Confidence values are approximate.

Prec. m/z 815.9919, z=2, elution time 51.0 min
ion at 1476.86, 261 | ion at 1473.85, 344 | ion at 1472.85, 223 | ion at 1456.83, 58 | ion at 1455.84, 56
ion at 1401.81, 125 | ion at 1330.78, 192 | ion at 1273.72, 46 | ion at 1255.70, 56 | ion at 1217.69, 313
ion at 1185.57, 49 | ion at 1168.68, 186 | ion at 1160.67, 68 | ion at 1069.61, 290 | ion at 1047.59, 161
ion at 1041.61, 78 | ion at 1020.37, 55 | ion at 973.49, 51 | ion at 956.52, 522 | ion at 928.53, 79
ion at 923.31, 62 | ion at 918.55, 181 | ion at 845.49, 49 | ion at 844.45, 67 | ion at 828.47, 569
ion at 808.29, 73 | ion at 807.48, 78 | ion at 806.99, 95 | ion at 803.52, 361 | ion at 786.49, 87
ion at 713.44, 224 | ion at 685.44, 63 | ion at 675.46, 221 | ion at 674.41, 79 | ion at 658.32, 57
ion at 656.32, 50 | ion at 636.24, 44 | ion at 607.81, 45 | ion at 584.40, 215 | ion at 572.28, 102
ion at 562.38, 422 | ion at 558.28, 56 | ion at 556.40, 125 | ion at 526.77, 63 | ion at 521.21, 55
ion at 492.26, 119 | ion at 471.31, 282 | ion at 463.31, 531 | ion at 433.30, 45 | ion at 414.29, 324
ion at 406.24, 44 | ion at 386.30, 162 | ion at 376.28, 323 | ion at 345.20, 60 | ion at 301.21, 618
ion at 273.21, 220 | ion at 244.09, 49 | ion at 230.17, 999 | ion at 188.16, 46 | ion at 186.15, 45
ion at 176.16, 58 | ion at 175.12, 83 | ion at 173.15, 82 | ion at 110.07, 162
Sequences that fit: {"[TMT6plex]-AIGLEDQIVSK[TMT6plex]": "99%"}
Elemental formula: C67[13C]8H129N15[15N]2O22 | Theoretical neutral mass: 1629.9707 Da | Error: -0.9 ppm | Explained intensity: 74% | Bond coverage: 10 of 10 | From protein: Kynurenine 3-monooxygenase (Kmo, Q91WN4) | Protein's organism: Mus musculus
Peak labels:
- 376.28: y1
- 463.31: y2
- 562.38: y3
- 675.46: y4
- 803.52: y5
- 918.55: y6
- 1047.59: y7
- 1160.67: y8
- 1217.69: y9
- 1330.78: y10
- 301.21: b1
- 414.29: b2
- 471.31: b3
- 584.40: b4
- 713.44: b5
- 828.47: b6
- 956.52: b7
- 1069.61: b8
- 1168.68: b9
- 1255.70: b10
- 786.49: y5-NH3
- 273.21: a1
- 386.30: a2
- 556.40: a4
- 685.44: a5
- 928.53: a7
- 1041.61: a8
- 806.99: precursor-H2O++
- 807.48: precursor-NH3++
- 244.09: internal DQ
- 230.17: tag ion

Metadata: The sample under study is from Mus musculus. Enzymatic digestion was performed using trypsin. Run on Orbitrap Exploris 240, fragmented with HCD.